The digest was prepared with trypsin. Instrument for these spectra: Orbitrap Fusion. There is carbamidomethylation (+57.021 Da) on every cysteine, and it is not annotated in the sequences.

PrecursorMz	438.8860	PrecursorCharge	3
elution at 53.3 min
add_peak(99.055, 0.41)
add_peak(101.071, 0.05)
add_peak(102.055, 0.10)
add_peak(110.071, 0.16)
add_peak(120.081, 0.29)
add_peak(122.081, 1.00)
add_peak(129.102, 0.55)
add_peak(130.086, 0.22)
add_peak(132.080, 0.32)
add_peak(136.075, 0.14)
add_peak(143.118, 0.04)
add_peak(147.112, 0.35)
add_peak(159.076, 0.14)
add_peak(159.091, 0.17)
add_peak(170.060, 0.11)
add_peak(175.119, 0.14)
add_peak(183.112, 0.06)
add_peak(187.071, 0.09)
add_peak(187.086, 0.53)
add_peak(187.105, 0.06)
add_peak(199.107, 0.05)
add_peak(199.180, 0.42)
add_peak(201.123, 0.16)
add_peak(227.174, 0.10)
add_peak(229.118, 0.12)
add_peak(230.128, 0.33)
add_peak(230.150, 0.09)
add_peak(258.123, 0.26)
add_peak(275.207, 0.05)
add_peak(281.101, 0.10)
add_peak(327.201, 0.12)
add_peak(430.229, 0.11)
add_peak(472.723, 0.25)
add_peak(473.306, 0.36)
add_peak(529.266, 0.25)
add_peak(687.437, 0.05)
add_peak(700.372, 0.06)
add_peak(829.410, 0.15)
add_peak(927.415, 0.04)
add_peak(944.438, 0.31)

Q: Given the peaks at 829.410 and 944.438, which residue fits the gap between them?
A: It works out to 115.028, which fits aspartate (D) (residue mass 115.027).

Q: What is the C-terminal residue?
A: Lysine, K.

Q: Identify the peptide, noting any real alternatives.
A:
1. AWIDENRPGEK - 0.99

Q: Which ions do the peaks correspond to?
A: 147.112 is y1, 430.229 is y4, 700.372 is y6, 829.410 is y7, 944.438 is y8, 472.723 is y8 2+, 529.266 is y9 2+, 258.123 is b2, 129.102 is y1-H2O, 130.086 is y1-NH3, 927.415 is y8-NH3, 230.128 is a2, 102.055 is imm E, 159.091 is imm W

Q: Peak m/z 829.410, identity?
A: The peak at m/z 829.410 comes from y7, that is, the last 7 residues (ENRPGEK), charge 1+.

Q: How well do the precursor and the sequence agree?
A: The error is -0.2 ppm relative to the theoretical m/z of 438.8861.